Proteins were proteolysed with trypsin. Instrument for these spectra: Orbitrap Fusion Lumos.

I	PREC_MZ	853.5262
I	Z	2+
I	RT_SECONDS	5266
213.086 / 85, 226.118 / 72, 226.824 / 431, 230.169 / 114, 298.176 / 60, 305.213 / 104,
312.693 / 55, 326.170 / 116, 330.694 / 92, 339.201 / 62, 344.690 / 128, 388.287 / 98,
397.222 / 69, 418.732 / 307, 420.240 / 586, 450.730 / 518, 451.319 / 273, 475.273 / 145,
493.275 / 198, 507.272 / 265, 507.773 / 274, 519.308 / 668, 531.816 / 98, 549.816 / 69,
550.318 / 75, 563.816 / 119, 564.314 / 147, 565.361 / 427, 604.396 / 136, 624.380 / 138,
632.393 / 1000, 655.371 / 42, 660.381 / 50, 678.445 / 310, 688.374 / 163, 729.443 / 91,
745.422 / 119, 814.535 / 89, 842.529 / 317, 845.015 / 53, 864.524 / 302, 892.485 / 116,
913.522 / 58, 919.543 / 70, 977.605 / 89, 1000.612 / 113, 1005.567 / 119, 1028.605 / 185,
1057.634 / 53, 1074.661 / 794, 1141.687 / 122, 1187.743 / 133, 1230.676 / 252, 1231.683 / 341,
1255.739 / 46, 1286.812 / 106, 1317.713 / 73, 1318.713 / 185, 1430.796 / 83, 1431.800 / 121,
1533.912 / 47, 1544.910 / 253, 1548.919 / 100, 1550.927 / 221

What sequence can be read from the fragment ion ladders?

Neutral mass 1705.038 Da (precursor m/z 853.5262, 2+).

From the C-terminus, the y series, with water plus one proton (19.018) as its origin:
y1 451.319: +432.301 = K(+304.21)
y2 565.361: +114.042 = N
y3 678.445: +113.084 = L/I
y4 864.524: +186.079 = W
y5 977.605: +113.081 = L/I
y6 1074.661: +97.056 = P
y7 1187.743: +113.082 = L/I
y8 1286.812: +99.069 = V
From the last y ion to the whole peptide (MH+): 419.23 = D with the terminal +304.21

b series, reading in from the N-terminus, initial value a proton (1.007):
b1 420.240: +419.233 = D with the terminal +304.21
b2 519.308: +99.068 = V
b3 632.393: +113.085 = L/I
b4 729.443: +97.050 = P
b5 842.529: +113.086 = L/I
b6 1028.605: +186.076 = W
b7 1141.687: +113.082 = L/I
b8 1255.739: +114.052 = N
Remainder from the last b ion to MH+ minus water: 432.30 = K(+304.21)

Spectrum assigned to (+304.21)-DVLPLWLNK(+304.21) (calc. 1705.042 Da). These steps cannot tell L from I.

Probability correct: 0.99
Peak identities: 305.21 -> tag ion; 397.22 -> internal-PLW; 420.24 -> b1; 451.32 -> y1; 519.31 -> b2; 565.36 -> y2; 604.40 -> a3; 632.39 -> b3; 678.45 -> y3; 729.44 -> b4; 814.54 -> a5; 842.53 -> b5; 845.02 -> precursor-NH3++; 864.52 -> y4; 977.61 -> y5; 1000.61 -> a6; 1028.61 -> b6; 1057.63 -> y6-NH3; 1074.66 -> y6; 1141.69 -> b7; 1187.74 -> y7; 1255.74 -> b8; 1286.81 -> y8